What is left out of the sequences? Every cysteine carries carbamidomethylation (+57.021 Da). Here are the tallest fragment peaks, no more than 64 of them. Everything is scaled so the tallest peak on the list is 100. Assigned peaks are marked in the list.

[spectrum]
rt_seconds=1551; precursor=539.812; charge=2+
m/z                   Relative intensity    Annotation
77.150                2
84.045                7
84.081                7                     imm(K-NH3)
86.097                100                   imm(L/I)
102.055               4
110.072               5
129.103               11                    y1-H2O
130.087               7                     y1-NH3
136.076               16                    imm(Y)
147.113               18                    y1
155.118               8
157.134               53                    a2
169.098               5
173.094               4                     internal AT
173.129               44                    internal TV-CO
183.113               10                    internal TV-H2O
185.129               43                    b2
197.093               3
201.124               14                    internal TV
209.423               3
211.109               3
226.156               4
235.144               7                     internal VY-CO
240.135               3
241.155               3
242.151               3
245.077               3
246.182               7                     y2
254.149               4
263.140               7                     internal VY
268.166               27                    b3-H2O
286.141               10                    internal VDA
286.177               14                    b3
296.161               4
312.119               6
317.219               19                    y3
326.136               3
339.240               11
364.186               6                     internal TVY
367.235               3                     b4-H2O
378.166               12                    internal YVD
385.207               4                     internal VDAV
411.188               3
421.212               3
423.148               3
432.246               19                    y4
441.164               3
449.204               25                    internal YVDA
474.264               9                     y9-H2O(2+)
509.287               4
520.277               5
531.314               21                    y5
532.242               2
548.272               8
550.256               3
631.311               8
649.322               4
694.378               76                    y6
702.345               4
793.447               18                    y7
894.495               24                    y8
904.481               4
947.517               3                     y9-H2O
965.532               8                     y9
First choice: LATVYVDAVK
ID confidence: 99%
Chemical formula: C50H83N11O15 | Monoisotopic mass: 1077.6070 Da | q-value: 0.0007 | Peptide ends: one end was not made by the enzyme | Order not fixed by the main ion series: none

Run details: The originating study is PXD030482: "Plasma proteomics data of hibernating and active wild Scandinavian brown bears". Organism(s): Ursus arctos arctos. Recorded for this sample: material: blood plasma (EDTA); extract: 50K MWCO filter permeate. The peptides result from digestion with trypsin. MS2 spectra: HCD, acquired on Q Exactive HF.